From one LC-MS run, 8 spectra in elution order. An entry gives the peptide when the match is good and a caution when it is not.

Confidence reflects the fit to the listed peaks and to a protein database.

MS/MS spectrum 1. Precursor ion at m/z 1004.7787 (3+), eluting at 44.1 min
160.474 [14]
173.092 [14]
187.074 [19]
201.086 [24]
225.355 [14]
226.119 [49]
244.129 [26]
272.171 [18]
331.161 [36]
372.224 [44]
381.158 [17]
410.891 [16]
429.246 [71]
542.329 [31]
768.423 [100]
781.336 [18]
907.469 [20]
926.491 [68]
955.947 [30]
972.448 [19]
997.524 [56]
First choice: SKDKWS(ph)TDQEDGSDQDLAGTPELGPQK - 0.35 or SKDKWSTDQEDGS(ph)DQDLAGTPELGPQK - 0.20 or SKDKWST(ph)DQEDGSDQDLAGTPELGPQK - 0.15 or S(ph)KDKWSTDQEDGSDQDLAGTPELGPQK - 0.15
The doubt is over which residue is modified.
Species: Mus musculus
Matched peaks, taking the likeliest candidate: 226.119 internal-PQ, 244.129 internal-KD, 331.161 b3, 372.224 y3, 429.246 y4, 542.329 y5, 768.423 y7, 926.491 y9, 997.524 y10

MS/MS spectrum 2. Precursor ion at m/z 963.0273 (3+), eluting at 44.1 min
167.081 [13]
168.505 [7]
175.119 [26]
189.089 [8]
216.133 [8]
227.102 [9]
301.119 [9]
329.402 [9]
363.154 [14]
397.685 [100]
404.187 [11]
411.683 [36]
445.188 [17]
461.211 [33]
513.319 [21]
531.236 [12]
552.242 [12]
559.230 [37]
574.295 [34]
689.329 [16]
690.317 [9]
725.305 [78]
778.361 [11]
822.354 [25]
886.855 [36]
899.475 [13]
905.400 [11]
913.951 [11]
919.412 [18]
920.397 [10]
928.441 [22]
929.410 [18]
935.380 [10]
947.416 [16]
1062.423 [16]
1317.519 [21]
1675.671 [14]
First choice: (ac)-MDRNPS(ph)PPPPTC(cam)GS(ph)EDEEDLGGGDR - 0.85 or (ac)-MDRNPS(ph)PPPPT(ph)C(cam)GSEDEEDLGGGDR - 0.10
The doubt is over which residue is modified.
Formula: C108H169N33O52P2S2
Calculated monoisotopic mass: 2886.0511 Da
Species: Mus musculus
Matched peaks, taking the likeliest candidate: 175.119 y1, 363.154 b6-H3PO4 2+, 404.187 y4, 411.683 b7-H3PO4 2+, 445.188 b3, 461.211 y5, 531.236 a4, 559.230 b4, 574.295 y6, 689.329 y7, 725.305 b6-H3PO4, 822.354 b7-H3PO4, 886.855 y17-H3PO4 2+, 919.412 b8-H3PO4, 929.410 y9-H2O, 935.380 y18-H3PO4 2+, 947.416 y9, 1062.423 y10, 1317.519 y13-H3PO4, 1675.671 y16-H3PO4

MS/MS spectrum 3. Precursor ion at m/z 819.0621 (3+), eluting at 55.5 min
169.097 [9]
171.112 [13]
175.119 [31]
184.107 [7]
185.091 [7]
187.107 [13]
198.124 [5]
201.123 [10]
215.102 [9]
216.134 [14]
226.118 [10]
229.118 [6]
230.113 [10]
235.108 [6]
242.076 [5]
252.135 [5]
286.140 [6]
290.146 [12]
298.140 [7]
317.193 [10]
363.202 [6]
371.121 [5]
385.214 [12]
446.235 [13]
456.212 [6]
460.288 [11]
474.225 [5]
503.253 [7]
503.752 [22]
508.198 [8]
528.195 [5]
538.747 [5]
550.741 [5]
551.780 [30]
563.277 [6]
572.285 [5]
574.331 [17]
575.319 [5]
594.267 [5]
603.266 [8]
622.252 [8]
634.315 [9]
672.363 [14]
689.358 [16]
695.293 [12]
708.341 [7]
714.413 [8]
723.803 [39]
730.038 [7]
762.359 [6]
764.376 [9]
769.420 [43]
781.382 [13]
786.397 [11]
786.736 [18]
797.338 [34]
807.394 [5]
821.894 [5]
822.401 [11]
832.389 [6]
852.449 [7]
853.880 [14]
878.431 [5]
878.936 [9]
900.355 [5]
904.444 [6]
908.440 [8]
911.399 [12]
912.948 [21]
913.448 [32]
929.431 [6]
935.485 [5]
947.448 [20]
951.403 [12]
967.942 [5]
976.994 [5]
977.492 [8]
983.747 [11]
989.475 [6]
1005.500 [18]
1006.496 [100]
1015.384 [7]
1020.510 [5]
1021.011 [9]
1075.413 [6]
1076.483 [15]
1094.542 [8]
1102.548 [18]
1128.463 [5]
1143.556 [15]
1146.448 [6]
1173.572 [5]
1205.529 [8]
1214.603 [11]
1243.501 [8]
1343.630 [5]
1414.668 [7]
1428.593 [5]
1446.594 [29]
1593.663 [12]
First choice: AVFSKS(ph)LDIAEAHPQFSKEDR - 0.98
Formula: C105H164N29O37P
Calculated monoisotopic mass: 2454.1581 Da
Species: Mus musculus
Matched peaks: 171.112 b2, 175.119 y1, 290.146 y2, 363.202 internal-FSK, 503.752 y8 2+, 563.277 y9-H2O 2+, 572.285 y9 2+, 634.315 y5, 762.359 y19 3+, 764.376 y13 2+, 781.382 y6, 786.397 precursor-H3PO4 3+, 786.736 precursor-H3PO4 3+ M+1, 821.894 y14 2+, 878.431 y15 2+, 878.936 y15 2+ M+1, 911.399 b8-NH3, 912.948 y16-H3PO4 2+, 913.448 y16-H3PO4 2+ M+1, 976.994 y17-H3PO4 2+, 977.492 y17-H3PO4 2+ M+1, 989.475 y8-NH3, 1006.496 y8, 1020.510 y18-H3PO4 2+, 1021.011 y18-H3PO4 2+ M+1, 1143.556 y9, 1343.630 y11, 1414.668 y12

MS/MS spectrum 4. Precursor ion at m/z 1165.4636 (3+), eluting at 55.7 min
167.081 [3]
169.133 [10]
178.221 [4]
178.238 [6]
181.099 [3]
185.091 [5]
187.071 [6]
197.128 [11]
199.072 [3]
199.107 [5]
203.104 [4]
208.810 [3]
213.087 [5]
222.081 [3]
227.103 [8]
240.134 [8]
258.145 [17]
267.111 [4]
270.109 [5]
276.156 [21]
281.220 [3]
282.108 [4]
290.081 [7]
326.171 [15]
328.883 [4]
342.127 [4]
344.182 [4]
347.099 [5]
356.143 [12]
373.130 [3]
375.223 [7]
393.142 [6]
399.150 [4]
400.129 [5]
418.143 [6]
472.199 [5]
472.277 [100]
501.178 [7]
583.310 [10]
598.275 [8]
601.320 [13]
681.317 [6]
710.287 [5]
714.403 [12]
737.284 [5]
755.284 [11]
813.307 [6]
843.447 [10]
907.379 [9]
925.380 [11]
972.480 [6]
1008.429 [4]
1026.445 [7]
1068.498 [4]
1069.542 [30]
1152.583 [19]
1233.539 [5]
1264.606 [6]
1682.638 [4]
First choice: GSAES(ph)PDEGITTTEGEGEC(cam)EQT(ph)PEELEPVEK - 0.75 or GS(ph)AESPDEGITTTEGEGEC(cam)EQT(ph)PEELEPVEK - 0.10
The doubt is over which residue is modified.
Species: Mus musculus
Matched peaks, taking the likeliest candidate: 169.133 internal-PV-CO, 185.091 internal-PD-CO, 187.071 internal-EG, 197.128 internal-PV, 199.107 internal-PE-CO, 203.104 internal-TT, 213.087 internal-PD, 227.103 internal-PE, 258.145 y2-H2O, 276.156 y2, 290.081 internal-EC(cam), 326.171 internal-EPV, 342.127 internal-PDE, 356.143 internal-PEE, 375.223 y3, 399.150 internal-PDEG, 472.277 y4, 583.310 y5-H2O, 598.275 internal-PEELE, 601.320 y5, 714.403 y6, 755.284 b8-H3PO4, 843.447 y7, 972.480 y8, 1026.445 b11-H3PO4, 1069.542 y9, 1152.583 y10-H3PO4, 1233.539 y10-NH3

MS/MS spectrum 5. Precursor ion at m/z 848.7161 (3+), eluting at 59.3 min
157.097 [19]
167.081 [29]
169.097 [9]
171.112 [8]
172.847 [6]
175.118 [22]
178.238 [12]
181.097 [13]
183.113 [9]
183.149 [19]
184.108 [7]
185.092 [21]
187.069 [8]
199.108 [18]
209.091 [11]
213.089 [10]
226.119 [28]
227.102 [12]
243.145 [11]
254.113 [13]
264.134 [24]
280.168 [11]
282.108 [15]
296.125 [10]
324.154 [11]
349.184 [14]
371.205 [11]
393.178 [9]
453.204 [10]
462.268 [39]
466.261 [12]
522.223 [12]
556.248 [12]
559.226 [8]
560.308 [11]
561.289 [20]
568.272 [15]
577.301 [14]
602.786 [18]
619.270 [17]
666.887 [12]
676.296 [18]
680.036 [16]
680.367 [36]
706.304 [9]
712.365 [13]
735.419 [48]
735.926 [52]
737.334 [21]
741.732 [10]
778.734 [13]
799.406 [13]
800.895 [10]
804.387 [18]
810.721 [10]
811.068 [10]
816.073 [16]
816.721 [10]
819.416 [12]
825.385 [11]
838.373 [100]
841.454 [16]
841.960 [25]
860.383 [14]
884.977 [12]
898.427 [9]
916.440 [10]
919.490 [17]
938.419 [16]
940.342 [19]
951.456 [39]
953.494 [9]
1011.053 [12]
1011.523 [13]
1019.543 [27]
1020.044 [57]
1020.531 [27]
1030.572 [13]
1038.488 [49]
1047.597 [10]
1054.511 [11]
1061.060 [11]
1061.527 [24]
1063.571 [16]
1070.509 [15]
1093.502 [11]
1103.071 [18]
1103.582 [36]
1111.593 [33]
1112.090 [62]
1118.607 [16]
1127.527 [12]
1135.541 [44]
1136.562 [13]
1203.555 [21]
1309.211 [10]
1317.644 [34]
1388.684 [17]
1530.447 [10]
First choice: NKQEDLNSEALS(ph)PSITC(cam)DLSSR - 0.95
Formula: C99H167N30O44PS
Calculated monoisotopic mass: 2543.1211 Da
Species: Mus musculus
Matched peaks: 175.118 y1, 226.119 b2-NH3, 243.145 b2, 349.184 y3, 371.205 b3, 462.268 y4, 556.248 b10-H2O 2+, 568.272 y10 2+, 577.301 y5, 602.786 y11-H3PO4 2+, 737.334 y6, 825.385 b7-NH3, 838.373 y7, 916.440 y17-H3PO4 2+, 951.456 y8, 1038.488 y9, 1135.541 y10, 1317.644 y12-H3PO4, 1388.684 y13-H3PO4

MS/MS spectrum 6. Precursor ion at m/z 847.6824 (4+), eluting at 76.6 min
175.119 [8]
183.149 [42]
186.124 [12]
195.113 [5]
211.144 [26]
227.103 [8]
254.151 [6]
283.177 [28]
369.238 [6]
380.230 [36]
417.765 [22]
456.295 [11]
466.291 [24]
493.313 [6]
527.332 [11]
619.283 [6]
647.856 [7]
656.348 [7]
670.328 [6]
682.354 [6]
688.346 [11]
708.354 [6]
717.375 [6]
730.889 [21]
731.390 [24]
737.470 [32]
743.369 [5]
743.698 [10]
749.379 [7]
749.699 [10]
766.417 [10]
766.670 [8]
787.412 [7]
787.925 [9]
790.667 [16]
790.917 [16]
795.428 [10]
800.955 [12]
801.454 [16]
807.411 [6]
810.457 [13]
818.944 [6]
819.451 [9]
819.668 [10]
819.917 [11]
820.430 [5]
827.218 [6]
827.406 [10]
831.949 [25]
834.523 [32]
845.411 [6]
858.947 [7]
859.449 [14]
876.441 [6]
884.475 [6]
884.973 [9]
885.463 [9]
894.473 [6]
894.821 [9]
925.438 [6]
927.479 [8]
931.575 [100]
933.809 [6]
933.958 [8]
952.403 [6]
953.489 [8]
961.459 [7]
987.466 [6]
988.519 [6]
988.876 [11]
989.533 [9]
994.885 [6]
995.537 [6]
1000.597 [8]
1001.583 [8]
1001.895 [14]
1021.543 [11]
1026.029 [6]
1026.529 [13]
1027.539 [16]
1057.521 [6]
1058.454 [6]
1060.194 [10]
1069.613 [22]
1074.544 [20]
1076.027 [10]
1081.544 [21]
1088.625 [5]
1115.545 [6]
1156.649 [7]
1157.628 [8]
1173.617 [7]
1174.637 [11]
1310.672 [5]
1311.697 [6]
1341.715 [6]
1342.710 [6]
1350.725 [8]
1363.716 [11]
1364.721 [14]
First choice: LPPGKPGVGDVSRPFS(ph)PPIHSSS(ph)PPPIAPLAR - 0.40 or LPPGKPGVGDVSRPFS(ph)PPIHS(ph)SSPPPIAPLAR - 0.15 or LPPGKPGVGDVS(ph)RPFSPPIHSSS(ph)PPPIAPLAR - 0.10
The doubt is over which residue is modified.
Matched peaks, taking the likeliest candidate: 175.119 y1, 183.149 a2, 211.144 b2, 254.151 internal-PGV, 283.177 internal-PGK, 369.238 y7 2+, 380.230 internal-PPGK, 417.765 y8 2+, 456.295 y4, 466.291 y9 2+, 493.313 b5, 527.332 y5, 737.470 y7, 827.406 b16-H2O 2+, 834.523 y8, 858.947 y16 2+, 859.449 y16 2+ M+1, 884.475 b18-H3PO4 2+, 884.973 b18-H3PO4 2+ M+1, 931.575 y9, 1000.597 y10-H3PO4, 1081.544 y10-NH3

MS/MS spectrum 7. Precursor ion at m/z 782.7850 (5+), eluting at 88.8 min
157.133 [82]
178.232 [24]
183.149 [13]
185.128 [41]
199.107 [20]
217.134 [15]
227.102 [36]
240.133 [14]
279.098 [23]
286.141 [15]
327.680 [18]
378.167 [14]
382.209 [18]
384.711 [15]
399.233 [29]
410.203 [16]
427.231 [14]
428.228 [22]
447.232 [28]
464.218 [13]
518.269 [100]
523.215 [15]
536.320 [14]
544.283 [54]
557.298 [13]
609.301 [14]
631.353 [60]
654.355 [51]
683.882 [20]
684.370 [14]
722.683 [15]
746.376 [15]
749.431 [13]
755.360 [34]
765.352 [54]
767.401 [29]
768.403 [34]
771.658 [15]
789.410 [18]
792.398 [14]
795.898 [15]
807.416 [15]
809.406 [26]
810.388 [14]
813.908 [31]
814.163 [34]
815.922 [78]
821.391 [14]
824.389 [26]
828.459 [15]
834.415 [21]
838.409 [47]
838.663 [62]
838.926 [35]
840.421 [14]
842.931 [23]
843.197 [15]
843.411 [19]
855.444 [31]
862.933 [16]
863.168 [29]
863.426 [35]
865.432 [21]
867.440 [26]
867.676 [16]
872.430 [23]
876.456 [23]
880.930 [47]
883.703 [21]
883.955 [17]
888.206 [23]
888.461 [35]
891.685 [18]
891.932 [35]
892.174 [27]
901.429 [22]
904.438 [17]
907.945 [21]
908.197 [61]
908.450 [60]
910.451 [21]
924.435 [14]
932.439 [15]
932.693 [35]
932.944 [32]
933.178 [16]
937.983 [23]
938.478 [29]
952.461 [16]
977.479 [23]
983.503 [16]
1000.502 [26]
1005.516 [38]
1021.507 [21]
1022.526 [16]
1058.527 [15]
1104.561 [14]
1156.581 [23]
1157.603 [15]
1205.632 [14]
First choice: AGQGIPAPPEAS(ph)PTAVPEPSTPFPPVLASGMSHPPPTSR - 0.50
Matched peaks: 327.680 y6 2+, 399.233 a5, 410.203 b5-NH3, 427.231 b5, 544.283 y16 3+, 557.298 y5, 654.355 y6, 767.401 y15 2+, 789.410 b9, 807.416 y16-NH3 2+, 815.922 y16 2+, 880.930 y17-NH3 2+, 901.429 b10-NH3, 937.983 y18 2+, 938.478 y18 2+ M+1, 1058.527 b12-H3PO4

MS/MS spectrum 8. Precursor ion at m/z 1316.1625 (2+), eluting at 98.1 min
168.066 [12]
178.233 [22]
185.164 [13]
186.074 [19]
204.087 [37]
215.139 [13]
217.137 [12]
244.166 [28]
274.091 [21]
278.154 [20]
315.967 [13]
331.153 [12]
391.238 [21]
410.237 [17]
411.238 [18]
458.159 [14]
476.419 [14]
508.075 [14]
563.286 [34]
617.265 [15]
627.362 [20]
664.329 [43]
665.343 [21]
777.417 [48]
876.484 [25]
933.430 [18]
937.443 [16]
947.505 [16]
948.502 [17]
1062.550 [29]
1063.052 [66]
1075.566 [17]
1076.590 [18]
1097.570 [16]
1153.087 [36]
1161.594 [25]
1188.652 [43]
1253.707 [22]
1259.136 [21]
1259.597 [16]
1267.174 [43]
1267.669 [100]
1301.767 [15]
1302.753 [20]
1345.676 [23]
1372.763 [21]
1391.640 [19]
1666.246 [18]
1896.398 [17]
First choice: VLQS(ph)PVSSEDHAILQAVLTGDLMK - 0.95
Formula: C111H188N29O40PS
Calculated monoisotopic mass: 2630.3027 Da
Species: Mus musculus
Matched peaks: 185.164 a2, 278.154 y2, 391.238 y3, 410.237 b4-H3PO4, 563.286 y5, 664.329 y6, 777.417 y7, 876.484 y8, 947.505 y9, 948.502 y9 M+1, 1062.550 y20 2+, 1063.052 y20 2+ M+1, 1075.566 y10, 1188.652 y11, 1267.174 precursor-H3PO4 2+, 1267.669 precursor-H3PO4 2+ M+1, 1301.767 y12, 1345.676 b13-H3PO4, 1372.763 y13

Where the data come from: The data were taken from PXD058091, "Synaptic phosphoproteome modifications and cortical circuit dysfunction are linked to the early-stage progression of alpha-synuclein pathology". The specimen is from Mus musculus. Sample details: strain: C57; material: sensorimotor cortex homogenate; treatment: alpha-synuclein preformed fibrils; time: 3 months post-injection; extract: phosphopeptide enrichment (PolyMAC). Enzyme used for proteolysis: trypsin. Which instrument and fragmentation? Orbitrap Fusion Lumos and HCD.